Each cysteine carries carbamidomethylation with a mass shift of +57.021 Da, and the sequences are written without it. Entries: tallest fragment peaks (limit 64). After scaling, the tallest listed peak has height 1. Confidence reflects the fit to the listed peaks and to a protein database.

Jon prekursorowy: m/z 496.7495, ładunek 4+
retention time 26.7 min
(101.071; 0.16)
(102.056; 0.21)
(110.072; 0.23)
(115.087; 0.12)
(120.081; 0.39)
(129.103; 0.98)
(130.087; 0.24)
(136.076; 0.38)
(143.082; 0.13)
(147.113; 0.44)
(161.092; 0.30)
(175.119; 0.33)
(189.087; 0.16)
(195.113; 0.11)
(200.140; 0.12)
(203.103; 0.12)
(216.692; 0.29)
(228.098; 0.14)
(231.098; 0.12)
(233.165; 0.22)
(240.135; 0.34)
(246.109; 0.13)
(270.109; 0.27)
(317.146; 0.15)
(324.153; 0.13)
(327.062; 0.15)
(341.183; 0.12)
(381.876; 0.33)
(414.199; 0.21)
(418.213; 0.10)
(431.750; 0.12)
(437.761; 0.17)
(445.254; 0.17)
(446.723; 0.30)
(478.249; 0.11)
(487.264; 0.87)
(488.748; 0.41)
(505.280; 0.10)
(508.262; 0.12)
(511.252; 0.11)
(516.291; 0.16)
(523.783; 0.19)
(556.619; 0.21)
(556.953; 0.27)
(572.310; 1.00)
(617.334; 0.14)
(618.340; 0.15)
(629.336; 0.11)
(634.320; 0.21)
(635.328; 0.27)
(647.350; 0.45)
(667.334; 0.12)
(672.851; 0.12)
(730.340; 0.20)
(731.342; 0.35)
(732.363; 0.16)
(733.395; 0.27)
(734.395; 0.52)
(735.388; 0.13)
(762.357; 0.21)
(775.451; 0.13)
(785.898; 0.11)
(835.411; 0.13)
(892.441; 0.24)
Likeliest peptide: TSGAPPESNPGDVKGEGTRK (firm, 99%)
Mods: none; Molecular formula: C81H134N26O32; Monoisotopic mass: 1982.9657 Da; Share of listed intensity explained: 43%; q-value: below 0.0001; Protein's organism: Homo sapiens
Labelled peaks: {"imm E": 102.056, "y1-H2O": 129.103, "y1-NH3": 130.087, "y1": 147.113, "a2": 161.092, "b2": 189.087, "b3-H2O": 228.098, "b3": 246.109, "internal PGD": 270.109, "b4": 317.146, "y11^3": 381.876, "b5": 414.199, "y8^2": 437.761, "b6": 511.252, "y10^2": 523.783, "y16^3": 556.619, "y16^3+i": 556.953, "y11^2": 572.310, "y12^2": 629.336, "y6": 647.350, "y13^2": 672.851, "b16^2": 762.357, "y7": 775.451, "y15^2": 785.898}

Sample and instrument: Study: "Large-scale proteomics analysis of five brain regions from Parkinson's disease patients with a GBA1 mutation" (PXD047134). The sample was prepared from Homo sapiens. Experimental condition: material: brain tissue; clinical group: idiopathic Parkinson's disease. The digesting enzyme was trypsin. Run on Q Exactive HF, fragmented with HCD.